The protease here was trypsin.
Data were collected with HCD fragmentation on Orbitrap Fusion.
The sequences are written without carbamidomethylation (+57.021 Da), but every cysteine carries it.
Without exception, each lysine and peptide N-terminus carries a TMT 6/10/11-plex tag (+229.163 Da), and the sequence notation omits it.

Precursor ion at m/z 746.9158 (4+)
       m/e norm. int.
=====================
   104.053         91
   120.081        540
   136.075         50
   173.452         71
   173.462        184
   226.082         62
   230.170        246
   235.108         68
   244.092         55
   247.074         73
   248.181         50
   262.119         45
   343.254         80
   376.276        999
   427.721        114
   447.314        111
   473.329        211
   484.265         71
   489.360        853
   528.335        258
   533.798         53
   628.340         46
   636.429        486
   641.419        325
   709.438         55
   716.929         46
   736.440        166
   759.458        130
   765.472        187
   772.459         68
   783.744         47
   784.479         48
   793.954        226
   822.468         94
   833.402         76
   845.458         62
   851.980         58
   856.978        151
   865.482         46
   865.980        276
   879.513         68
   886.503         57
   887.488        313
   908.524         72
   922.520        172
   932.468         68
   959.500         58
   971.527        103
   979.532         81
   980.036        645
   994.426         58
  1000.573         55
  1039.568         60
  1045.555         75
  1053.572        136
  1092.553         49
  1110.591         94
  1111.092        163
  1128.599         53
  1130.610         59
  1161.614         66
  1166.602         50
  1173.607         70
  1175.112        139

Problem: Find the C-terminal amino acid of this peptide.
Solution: Lysine [K].

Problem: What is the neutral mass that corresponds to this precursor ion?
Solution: With 1.00728 as the proton mass, (m/z − 1.00728) × 4 = 2983.634 Da.

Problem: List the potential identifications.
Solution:
1. LANIMDLNKDGSIDFNEFLK (99%)

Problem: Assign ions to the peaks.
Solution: 104.05 [imm M] | 120.08 [imm F] | 226.08 [NE-18 internal] | 230.17 [whole tag] | 244.09 [NE internal] | 247.07 [MD internal] | 262.12 [FN internal] | 343.25 [b1] | 376.28 [y1] | 489.36 [y2] | 528.34 [b3] | 636.43 [y3] | 641.42 [b4] | 736.44 [b9^2] | 765.47 [y4] | 772.46 [b5] | 793.95 [b10^2] | 822.47 [b11^2] | 856.98 [b12-18^2] | 865.98 [b12^2] | 879.51 [y5] | 887.49 [b6] | 922.52 [b13^2] | 971.53 [b14-17^2] | 980.04 [b14^2] | 1000.57 [b7] | 1053.57 [b15^2] | 1110.59 [b16^2] | 1111.09 [b16^2 isotope] | 1166.60 [b17-17^2] | 1175.11 [b17^2]